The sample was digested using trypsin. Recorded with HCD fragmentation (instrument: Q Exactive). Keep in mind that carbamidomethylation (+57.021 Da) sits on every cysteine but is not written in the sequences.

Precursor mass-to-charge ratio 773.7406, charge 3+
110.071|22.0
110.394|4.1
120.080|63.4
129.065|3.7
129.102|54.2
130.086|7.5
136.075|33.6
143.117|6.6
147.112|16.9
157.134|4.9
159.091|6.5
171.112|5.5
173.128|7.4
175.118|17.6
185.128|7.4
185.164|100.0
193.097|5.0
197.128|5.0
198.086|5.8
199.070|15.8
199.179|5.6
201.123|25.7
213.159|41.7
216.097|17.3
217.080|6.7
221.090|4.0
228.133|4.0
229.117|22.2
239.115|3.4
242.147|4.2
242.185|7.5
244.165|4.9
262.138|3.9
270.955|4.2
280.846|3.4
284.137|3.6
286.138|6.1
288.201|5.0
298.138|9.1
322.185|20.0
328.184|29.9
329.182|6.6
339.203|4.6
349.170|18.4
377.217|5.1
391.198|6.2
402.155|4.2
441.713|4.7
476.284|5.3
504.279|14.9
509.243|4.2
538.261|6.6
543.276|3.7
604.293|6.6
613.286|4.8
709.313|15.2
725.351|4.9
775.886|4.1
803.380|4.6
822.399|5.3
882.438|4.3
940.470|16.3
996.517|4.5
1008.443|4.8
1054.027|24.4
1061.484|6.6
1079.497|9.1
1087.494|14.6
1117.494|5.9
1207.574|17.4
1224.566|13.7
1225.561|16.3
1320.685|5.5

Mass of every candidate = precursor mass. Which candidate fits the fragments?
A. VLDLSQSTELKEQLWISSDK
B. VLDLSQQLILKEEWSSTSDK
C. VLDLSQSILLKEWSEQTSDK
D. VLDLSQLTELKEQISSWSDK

Answer: D

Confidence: very high
Matched peaks:
- y1 +K, 147.112
- y2 +D, 262.138
- y3 +S, 349.170
- y6 +SSW, 709.313
- y7 +I, 822.399
- y9 +EQ, 1079.497
- y10^2+ +K, 604.293
- y11 +L, 1320.685
- y13^2+ +TE, 775.886
- y17^2+, 996.517
- y18^2+ +D, 1054.027
- b2 +VL, 213.159
- b3 +D, 328.184
- y1-18, 129.102
- y1-17, 130.086
- y9-18, 1061.484
- a2, 185.164
- LSQ internal, 329.182
- immonium W, 159.091